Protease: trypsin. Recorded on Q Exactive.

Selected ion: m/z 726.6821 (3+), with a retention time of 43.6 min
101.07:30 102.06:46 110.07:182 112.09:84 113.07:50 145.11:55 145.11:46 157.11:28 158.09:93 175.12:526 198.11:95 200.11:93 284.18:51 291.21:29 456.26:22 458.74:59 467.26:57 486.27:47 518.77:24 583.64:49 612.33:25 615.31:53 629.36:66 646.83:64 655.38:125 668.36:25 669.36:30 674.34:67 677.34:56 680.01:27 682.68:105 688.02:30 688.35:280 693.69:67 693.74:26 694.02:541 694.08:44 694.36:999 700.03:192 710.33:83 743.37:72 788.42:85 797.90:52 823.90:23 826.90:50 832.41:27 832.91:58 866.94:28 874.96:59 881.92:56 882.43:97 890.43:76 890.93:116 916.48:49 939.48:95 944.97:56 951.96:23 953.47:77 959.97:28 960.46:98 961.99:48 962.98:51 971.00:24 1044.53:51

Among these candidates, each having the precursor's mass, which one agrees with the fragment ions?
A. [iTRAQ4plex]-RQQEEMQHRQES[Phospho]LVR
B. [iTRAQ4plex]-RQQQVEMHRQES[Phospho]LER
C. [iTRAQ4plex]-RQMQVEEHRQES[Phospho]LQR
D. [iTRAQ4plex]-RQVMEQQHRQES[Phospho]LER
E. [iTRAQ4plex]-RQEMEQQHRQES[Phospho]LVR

Candidate D. b and y ion matches: 1 for A, 4 for B, 3 for C, 7 for D and 1 for E.

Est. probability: 0.99
Annotation: 694.36 [p-H3PO4 3+ isotope], 694.02 [p-H3PO4 3+], 175.12 [y1], 110.07 [Imm-H], 890.93 [y14-H3PO4 2+ isotope], 158.09 [y1-NH3], 788.42 [b5], 112.09 [Imm-R-NH3], 953.47 [b14-H3PO4 2+], 890.43 [y14-H3PO4 2+], 743.37 [y6-H3PO4], 646.83 [y10-H3PO4 2+], 458.74 [b6 2+], 615.31 [y5-H3PO4], 797.90 [b11 2+], 1044.53 [b7], 916.48 [b6], 486.27 [y4-H3PO4], 102.06 [Imm-E], 101.07 [Imm-Q], 669.36 [b9 2+], 157.11 [y1-H2O], 832.41 [b12-H3PO4 2+], 518.77 [y8-H3PO4 2+]